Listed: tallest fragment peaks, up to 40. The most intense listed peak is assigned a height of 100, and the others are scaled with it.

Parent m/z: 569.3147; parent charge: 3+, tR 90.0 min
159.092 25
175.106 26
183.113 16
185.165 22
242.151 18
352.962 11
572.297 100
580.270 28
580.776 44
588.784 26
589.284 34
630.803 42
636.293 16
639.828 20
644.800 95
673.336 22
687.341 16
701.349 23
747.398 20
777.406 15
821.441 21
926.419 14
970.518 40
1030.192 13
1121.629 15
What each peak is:
572.297 y4
673.336 y5 +T
970.518 y8 +PSL
747.398 y13²⁺
185.165 a2
First choice: VIPPESLPSLTPYHR (90%)
Modifications: none | Calculated monoisotopic mass: 1704.9199 Da | Precursor error: +1.4 ppm | Matched intensity: 28% | Cleavages seen: 4 of 14 | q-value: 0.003

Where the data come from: The sample was taken from Mus musculus. Enzyme used for proteolysis: trypsin. The measurements used Orbitrap Exploris 480 as the mass spectrometer and HCD for fragmentation.